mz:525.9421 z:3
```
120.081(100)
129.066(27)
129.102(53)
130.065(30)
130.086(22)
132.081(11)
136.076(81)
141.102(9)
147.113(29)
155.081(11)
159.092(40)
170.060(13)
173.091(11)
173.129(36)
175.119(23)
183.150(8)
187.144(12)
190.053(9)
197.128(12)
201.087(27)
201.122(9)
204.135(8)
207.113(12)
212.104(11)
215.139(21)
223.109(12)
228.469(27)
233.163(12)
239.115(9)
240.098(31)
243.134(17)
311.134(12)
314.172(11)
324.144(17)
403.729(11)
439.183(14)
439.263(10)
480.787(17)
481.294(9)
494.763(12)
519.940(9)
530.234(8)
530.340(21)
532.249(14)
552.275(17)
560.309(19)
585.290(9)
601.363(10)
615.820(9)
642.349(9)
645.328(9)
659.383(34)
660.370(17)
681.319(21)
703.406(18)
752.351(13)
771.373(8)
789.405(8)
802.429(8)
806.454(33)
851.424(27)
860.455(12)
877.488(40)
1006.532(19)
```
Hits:
  QQAELEAFENRLK, probability 0.99
Modified residues: none | Chemical formula: C68H110N20O23 | Error: -0.5 ppm | Intensity explained: 43% | Backbone bonds with an ion: 7 of 12 | Source protein: NF-X1-type zinc finger protein NFXL1 (NFXL1, Q6ZNB6) | Protein's organism: Homo sapiens | Measured neutral mass: 1574.804 Da | Order not shown by the fragments: Q1-E4, N10-L12
Fragment ions:
```
120.081(100) = immonium F
129.066(27) = ?
129.102(53) = y1-H2O
130.065(30) = ?
130.086(22) = y1-NH3
132.081(11) = ?
136.076(81) = ?
141.102(9) = ?
147.113(29) = y1
155.081(11) = ?
159.092(40) = ?
170.060(13) = ?
173.091(11) = ?
173.129(36) = ?
175.119(23) = ?
183.150(8) = ?
187.144(12) = ?
190.053(9) = ?
197.128(12) = ?
201.087(27) = ?
201.122(9) = ?
204.135(8) = ?
207.113(12) = ?
212.104(11) = ?
215.139(21) = ?
223.109(12) = ?
228.469(27) = ?
233.163(12) = ?
239.115(9) = b2-H2O
240.098(31) = b2-NH3
243.134(17) = ?
311.134(12) = b3-NH3
314.172(11) = internal AEL
324.144(17) = ?
403.729(11) = y6^2+
439.183(14) = ?
439.263(10) = ?
480.787(17) = ?
481.294(9) = ?
494.763(12) = y8-H2O^2+
519.940(9) = prec-H2O^3+
530.234(8) = ?
530.340(21) = y4
532.249(14) = ?
552.275(17) = b5-H2O
560.309(19) = y9^2+
585.290(9) = ?
601.363(10) = ?
615.820(9) = ?
642.349(9) = ?
645.328(9) = ?
659.383(34) = y5
660.370(17) = ?
681.319(21) = b6-H2O
703.406(18) = ?
752.351(13) = b7-H2O
771.373(8) = ?
789.405(8) = ?
802.429(8) = ?
806.454(33) = y6
851.424(27) = ?
860.455(12) = y7-NH3
877.488(40) = y7
1006.532(19) = y8
```

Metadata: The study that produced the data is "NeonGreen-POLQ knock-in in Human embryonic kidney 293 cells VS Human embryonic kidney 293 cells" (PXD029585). Taxon: Homo sapiens. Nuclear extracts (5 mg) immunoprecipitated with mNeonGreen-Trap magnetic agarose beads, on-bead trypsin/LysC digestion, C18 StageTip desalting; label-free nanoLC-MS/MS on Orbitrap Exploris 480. Experimental condition: strain: HEK-293T; material: nuclear extract; extract: mNeonGreen-Trap immunoprecipitation. The protease here was trypsin. Spectra were recorded on Orbitrap Exploris 480 using HCD fragmentation.